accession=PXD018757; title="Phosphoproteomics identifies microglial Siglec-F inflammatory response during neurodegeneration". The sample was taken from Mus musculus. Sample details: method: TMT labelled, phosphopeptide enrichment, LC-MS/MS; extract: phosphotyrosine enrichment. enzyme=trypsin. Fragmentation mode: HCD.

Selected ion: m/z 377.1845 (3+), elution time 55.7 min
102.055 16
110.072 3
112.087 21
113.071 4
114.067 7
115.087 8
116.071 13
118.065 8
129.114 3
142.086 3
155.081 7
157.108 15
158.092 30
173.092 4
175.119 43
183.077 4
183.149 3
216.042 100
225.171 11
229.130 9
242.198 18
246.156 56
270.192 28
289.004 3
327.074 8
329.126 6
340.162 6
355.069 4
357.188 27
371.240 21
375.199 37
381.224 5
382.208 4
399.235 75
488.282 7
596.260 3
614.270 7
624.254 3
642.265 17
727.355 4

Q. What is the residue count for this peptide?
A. Residues: 8.

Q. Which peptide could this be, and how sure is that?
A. RIEY[Phospho]IEAR
How sure: high, 99%

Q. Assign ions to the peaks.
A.
m/z 216.042: immonium Y(ph)
m/z 399.235: b3
m/z 246.156: y2
m/z 175.119: y1
m/z 375.199: y3
m/z 158.092: y1-NH3
m/z 270.192: b2
m/z 357.188: y3-H2O
m/z 371.240: a3
m/z 112.087: immonium R-NH3
m/z 242.198: a2
m/z 642.265: b4
m/z 102.055: immonium E
m/z 157.108: y1-H2O
m/z 229.130: y2-NH3
m/z 614.270: a4
m/z 488.282: y4
m/z 381.224: b3-H2O
m/z 382.208: b3-NH3
m/z 129.114: a1
m/z 624.254: b4-H2O